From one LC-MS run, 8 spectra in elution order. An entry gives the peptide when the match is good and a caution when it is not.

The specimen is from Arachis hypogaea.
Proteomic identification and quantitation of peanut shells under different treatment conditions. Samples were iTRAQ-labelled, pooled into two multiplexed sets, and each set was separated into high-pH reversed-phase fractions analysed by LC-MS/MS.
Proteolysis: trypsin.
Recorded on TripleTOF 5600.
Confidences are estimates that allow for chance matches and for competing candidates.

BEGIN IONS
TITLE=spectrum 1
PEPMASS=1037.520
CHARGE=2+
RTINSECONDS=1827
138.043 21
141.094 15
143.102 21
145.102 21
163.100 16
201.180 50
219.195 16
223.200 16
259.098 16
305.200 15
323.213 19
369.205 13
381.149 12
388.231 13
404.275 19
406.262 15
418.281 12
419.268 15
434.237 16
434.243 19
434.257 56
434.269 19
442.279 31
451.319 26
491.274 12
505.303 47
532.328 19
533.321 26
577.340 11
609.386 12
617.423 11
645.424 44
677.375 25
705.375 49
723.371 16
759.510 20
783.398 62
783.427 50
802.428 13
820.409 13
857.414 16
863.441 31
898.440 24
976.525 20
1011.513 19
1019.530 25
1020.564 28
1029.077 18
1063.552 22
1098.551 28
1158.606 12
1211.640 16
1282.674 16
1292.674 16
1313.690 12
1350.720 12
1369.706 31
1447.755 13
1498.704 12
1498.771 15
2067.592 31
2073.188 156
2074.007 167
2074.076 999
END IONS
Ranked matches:
1) (+304.21)-EAAESALSLDGTSYLSR, probability 0.90
Explained intensity: 53%
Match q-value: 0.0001
Measured neutral mass: 2073.025 Da
Residues whose order the peaks leave open: A2-E4, G11-R17
Peak annotations: a1 = 406.262, b1 = 434.257, a4 = 677.375, b4 = 705.375, y7 = 783.398, b6 = 863.441, y8 = 898.440, b7 = 976.525, y9 = 1011.513, b8 = 1063.552, y10 = 1098.551, y11 = 1211.640, y12 = 1282.674, y13 = 1369.706, precursor = 2074.076

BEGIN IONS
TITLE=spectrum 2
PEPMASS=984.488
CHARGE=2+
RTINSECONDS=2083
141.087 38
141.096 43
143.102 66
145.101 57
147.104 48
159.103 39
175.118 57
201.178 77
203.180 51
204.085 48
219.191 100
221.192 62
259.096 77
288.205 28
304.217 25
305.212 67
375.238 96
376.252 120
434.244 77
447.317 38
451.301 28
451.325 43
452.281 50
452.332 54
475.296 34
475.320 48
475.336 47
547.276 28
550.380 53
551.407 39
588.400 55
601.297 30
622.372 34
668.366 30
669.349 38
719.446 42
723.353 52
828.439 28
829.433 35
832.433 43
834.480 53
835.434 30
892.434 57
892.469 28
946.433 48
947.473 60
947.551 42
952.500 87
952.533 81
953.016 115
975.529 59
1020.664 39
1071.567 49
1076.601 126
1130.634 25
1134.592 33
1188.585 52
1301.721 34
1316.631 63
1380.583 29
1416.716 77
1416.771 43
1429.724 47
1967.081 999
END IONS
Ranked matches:
1) (+304.21)-AVLMDLEPGTM(+15.99)DSIR, probability 0.50
2) (+304.21)-AVLMDLEPGTM(+15.99)DSLR, probability 0.50
Measured neutral mass: 1966.961 Da
Peak annotations for the first candidate: y1 = 175.118, y2 = 288.205, whole tag = 305.212, y3 = 375.238, b1 = 376.252, a2 = 447.317, b2 = 475.320, b3 = 588.400, b4 = 719.446, b5 = 834.480, y8 = 892.434, b6 = 947.551, b7 = 1076.601

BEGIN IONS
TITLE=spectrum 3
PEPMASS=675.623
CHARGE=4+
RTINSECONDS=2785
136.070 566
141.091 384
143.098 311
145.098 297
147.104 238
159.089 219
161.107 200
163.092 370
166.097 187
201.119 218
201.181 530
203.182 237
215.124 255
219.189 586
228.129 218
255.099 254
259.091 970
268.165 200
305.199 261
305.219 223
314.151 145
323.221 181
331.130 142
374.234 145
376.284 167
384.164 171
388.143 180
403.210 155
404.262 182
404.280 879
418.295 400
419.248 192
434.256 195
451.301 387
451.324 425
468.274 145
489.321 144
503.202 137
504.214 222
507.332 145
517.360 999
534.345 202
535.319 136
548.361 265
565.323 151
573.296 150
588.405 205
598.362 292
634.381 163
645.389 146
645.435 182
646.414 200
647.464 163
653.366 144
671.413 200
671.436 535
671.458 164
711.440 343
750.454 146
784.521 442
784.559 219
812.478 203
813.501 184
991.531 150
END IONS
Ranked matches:
1) (+304.21)-VLPGLLGGSADLASSNMTLM(+15.99)K(+304.21), probability 0.90
Explained intensity: 26%
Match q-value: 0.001
Protein's organism: Arachis hypogaea
Measured neutral mass: 2698.463 Da
Residues whose order the peaks leave open: P3-G4, L6-M17
Peak annotations: int. LPG = 268.165, a1 = 376.284, b1 = 404.280, y1 = 451.324, b2 = 517.360, y2 = 598.362, b4 = 671.436, y3 = 711.440, b5 = 784.521, y4 = 812.478

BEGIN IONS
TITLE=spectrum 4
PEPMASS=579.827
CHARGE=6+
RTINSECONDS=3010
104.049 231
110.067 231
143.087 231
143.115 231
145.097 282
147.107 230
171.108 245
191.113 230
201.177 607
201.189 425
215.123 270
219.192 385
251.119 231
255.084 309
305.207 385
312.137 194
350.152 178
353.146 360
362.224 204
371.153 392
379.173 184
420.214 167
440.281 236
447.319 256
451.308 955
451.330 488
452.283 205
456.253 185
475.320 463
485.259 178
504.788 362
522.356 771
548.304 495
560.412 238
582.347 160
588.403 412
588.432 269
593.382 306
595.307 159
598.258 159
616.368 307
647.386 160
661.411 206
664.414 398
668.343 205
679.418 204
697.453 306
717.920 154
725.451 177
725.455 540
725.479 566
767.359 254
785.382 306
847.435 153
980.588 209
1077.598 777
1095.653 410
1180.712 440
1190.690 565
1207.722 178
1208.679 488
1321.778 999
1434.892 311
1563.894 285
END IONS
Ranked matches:
1) (+304.21)-GLIHPGESILIEPTSGNTGIGLAFMAAAK(+304.21), probability 0.90
Explained intensity: 44%
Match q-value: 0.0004
Measured neutral mass: 3472.918 Da
Residues whose order the peaks leave open: G1-L2, P5-E7, P13-M25
Peak annotations: int. AFM = 350.152, int. PGES = 371.153, a2 = 447.319, y1 = 451.308, b2 = 475.320, b7++ = 504.788, y2 = 522.356, b8++ = 548.304, a3 = 560.412, b3 = 588.403, y3 = 593.382, y4-NH3 = 647.386, y4 = 664.414, b11++ = 717.920, b4 = 725.455, b8-H2O = 1077.598, b9-H2O = 1190.690, b9 = 1208.679, b10 = 1321.778, b12 = 1563.894

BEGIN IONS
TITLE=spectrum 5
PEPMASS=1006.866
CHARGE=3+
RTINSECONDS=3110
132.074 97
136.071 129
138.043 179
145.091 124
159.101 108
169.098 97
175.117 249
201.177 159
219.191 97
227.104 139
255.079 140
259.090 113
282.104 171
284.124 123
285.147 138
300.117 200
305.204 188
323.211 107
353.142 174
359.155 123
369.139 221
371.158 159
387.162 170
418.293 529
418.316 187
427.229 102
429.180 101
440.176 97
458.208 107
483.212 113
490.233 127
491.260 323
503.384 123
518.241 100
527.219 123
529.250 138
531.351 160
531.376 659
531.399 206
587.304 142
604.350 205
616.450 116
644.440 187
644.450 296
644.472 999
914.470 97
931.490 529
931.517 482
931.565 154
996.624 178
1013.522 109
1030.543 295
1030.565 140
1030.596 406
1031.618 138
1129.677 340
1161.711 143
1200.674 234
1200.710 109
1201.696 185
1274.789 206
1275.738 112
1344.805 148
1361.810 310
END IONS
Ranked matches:
1) (+304.21)-ILIPEGSFLSPSDSAAVVGGNVLTSQR, probability 0.90
Explained intensity: 40%
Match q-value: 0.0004
Protein's organism: Arachis hypogaea
Measured neutral mass: 3017.576 Da
Residues whose order the peaks leave open: P4-L9, P11-A15, A16-V17, G19-V22, T24-Q26
Peak annotations: y1 = 175.117, int. PEG = 284.124, int. PEGS = 371.158, b1 = 418.293, y4 = 491.260, a2 = 503.384, b2 = 531.376, y5-NH3 = 587.304, y5 = 604.350, b3 = 644.472, y9-NH3 = 914.470, y9 = 931.490, y10-NH3 = 1013.522, y10 = 1030.565, y12 = 1200.674, b9 = 1274.789, b10 = 1361.810

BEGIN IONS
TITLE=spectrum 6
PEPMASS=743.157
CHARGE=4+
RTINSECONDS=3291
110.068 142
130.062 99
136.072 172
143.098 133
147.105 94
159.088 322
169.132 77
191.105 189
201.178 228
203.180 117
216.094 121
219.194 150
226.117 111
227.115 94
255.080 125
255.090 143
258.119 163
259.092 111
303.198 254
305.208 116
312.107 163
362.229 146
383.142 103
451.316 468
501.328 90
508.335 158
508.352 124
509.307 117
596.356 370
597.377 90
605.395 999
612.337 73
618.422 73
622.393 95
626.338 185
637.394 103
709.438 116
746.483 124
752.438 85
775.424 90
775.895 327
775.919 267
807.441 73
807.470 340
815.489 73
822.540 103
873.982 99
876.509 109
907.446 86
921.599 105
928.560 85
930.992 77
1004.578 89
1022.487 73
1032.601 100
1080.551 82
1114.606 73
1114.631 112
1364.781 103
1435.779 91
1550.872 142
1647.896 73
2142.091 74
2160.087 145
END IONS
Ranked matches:
1) (+304.21)-GFLGQPQLEGALTGM(+15.99)DLVIIPAGVPR, probability 0.90
Explained intensity: 17%
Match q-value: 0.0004
Measured neutral mass: 2968.599 Da
Residues whose order the peaks leave open: G4-Q5, P6-Q7, L8-L17, P21-R26
Peak annotations: b1 = 362.229, b2 = 509.307, y6 = 596.356, b3 = 622.393, y7 = 709.438, b5 = 807.470, y8 = 822.540, y9 = 921.599, b7 = 1032.601, y15-NH3 = 1550.872

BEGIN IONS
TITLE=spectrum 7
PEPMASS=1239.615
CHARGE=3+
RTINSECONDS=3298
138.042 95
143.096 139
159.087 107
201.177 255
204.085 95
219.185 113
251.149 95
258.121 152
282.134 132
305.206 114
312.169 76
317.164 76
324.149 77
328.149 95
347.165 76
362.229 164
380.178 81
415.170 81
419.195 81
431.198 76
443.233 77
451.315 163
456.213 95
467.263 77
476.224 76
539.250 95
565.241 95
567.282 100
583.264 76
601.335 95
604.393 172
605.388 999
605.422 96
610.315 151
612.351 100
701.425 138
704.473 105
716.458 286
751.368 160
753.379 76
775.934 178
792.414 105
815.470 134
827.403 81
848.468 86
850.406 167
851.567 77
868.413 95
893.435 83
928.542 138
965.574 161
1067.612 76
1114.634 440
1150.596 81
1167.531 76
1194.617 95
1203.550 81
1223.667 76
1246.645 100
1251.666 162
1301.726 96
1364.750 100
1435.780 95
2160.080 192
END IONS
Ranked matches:
1) (+304.21)-GPLENLADHLADPVNNNAWAYATNFVPGK(+304.21), probability 0.90
Explained intensity: 31%
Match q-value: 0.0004
Measured neutral mass: 3715.823 Da
Residues whose order the peaks leave open: P2-E4, A7-H9, D12-A18, W19-T23, N24-F25, P27-G28
Peak annotations: b1 = 362.229, y1 = 451.315, y3 = 605.388, b4 = 701.425, y4 = 704.473, b5 = 815.470, b6 = 928.542, y6 = 965.574, a9 = 1223.667, b9 = 1251.666, b10 = 1364.750, b11 = 1435.780, b18 = 2160.080

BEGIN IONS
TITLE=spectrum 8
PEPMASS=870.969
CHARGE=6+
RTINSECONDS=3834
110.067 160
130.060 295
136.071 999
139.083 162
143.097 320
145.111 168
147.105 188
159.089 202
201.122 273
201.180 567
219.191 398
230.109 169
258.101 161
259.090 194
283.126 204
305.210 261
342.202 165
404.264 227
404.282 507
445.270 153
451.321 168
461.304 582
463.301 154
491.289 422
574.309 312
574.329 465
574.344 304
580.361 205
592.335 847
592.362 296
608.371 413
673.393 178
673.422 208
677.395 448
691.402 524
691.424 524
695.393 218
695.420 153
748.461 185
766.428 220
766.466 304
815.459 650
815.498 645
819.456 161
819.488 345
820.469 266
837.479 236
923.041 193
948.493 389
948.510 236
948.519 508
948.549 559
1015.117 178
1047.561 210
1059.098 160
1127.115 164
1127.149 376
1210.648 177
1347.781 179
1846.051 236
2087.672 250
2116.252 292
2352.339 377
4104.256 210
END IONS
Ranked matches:
1) (+304.21)-WTVQEVAESVK(+304.21)EDFGTIDILVHSLANGPEVTK(+304.21)PLLETSR, probability 0.90
Explained intensity: 29%
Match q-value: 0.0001
Measured neutral mass: 5219.770 Da
Residues whose order the peaks leave open: A7-L20, H22-A25, N26-G27, P28-K32, P33-R39
Peak annotations: imm. W = 159.089, whole tag = 305.210, int. IDI = 342.202, a1 = 463.301, b1 = 491.289, b2-H2O = 574.329, b2 = 592.335, b3-H2O = 673.393, b3 = 691.402, y7 = 815.459, b4 = 819.456, y12++ = 837.479, y14++ = 923.041, b5 = 948.510, b6 = 1047.561, y18++ = 1127.115, y33++ = 2087.672, y19 = 2352.339